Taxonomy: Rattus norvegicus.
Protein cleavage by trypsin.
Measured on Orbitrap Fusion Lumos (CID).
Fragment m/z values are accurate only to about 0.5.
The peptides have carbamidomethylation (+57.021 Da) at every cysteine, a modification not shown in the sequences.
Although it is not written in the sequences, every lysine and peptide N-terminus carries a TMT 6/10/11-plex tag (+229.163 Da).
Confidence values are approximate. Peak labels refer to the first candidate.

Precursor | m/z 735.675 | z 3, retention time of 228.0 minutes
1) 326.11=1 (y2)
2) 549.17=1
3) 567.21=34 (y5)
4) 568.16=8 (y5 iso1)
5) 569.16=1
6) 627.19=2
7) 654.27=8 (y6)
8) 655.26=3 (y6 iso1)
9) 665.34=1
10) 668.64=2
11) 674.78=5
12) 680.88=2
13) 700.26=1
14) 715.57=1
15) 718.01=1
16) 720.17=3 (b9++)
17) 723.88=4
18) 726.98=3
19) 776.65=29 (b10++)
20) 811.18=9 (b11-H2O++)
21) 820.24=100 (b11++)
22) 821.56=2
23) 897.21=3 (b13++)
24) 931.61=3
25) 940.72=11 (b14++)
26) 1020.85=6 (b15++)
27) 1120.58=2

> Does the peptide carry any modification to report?
No, there is none to report.

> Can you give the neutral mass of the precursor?
By the relation M = (m/z − 1.00728) × 3, M is 2204.003 Da.

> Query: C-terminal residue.
Residue: phenylalanine (F).

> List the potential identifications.
#1 DQELYFFHELSPGSCF (prob. 99%)

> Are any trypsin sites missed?
None were missed.

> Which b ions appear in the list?
b9, b10, b11, b13, b14 and b15.

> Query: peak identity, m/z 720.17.
m/z: 720.17 | Ion: b9++ | Description: the first 9 residues (DQELYFFHE), charge 2+